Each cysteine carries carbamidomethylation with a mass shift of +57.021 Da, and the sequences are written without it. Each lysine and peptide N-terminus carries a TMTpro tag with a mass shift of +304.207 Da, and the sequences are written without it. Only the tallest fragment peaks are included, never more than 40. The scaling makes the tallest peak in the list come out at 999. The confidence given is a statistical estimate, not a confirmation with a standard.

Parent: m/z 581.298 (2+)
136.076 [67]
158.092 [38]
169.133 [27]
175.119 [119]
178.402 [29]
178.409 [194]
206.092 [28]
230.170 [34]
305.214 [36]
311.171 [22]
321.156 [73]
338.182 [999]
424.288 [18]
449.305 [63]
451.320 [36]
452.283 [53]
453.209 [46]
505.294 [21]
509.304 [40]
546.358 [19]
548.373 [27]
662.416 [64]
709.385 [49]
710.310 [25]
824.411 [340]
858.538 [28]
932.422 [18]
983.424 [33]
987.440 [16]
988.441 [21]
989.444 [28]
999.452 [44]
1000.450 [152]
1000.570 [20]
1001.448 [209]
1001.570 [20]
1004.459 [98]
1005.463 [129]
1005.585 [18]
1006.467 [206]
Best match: FGAEDYR
Chance of being right: 0.98
Not ruled out: none
Mods: only the fixed ones
Chemical formula: C46[13C]7H77N11[15N]2O16
Calculated mass: 1160.5787 Da
Explained intensity: 54%
Cleavages seen: 5 of 6
Measured neutral mass: 1160.581 Da
Peak assignments:
338.182 y2
824.411 b5
175.119 y1
321.156 y2-NH3
136.076 imm Y
452.283 b1
709.385 b4
453.209 y3
509.304 b2
158.092 y1-NH3
305.214 intact tag
710.310 y6
424.288 a1

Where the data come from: Origin (species): Homo sapiens. The enzyme used for digestion was trypsin. Acquisition: HCD on Orbitrap Fusion Lumos.